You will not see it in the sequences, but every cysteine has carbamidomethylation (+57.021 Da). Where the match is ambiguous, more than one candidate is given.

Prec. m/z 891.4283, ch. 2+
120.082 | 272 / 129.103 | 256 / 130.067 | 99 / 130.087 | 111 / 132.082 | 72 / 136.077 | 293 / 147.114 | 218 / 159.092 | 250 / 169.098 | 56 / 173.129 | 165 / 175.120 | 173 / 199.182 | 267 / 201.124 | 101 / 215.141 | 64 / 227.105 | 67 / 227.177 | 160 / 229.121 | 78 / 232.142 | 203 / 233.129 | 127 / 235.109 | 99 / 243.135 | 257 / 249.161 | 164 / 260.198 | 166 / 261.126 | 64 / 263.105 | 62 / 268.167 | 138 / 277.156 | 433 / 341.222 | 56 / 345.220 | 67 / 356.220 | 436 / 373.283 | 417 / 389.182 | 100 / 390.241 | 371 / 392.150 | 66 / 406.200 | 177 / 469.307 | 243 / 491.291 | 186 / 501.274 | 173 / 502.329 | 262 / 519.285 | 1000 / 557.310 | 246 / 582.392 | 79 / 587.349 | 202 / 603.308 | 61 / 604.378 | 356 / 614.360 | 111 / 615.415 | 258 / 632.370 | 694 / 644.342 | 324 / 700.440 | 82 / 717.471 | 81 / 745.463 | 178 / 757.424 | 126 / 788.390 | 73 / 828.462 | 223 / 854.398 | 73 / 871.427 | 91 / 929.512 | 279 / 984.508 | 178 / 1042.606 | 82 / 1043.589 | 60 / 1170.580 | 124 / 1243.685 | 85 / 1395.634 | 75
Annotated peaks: 120.082 (imm. F); 175.120 (y1); 232.142 (y2); 235.109 (a2); 263.105 (b2); 392.150 (b3); 557.310 (y5); 644.342 (y6); 757.424 (y7); 828.462 (y8); 929.512 (y9); 1042.606 (y10); 1243.685 (y12)
Best hit: DFEM(ox)SNLTALSPLDGR
Confidence: 0.99
Could also be: none in contention
Share of listed intensity explained: 18%
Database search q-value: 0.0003
Residues whose order the peaks leave open: D1-F2, S5-N6, P12-D14

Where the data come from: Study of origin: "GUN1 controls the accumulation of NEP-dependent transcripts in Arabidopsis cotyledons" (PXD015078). Sample species: Arabidopsis thaliana. Experimental condition: strain: Col-0; genotype: wild type; material: seedlings (cotyledons); treatment: lincomycin; time: 6 days after sowing; extract: soluble protein fraction. enzyme=trypsin. Acquisition instrument: Q Exactive.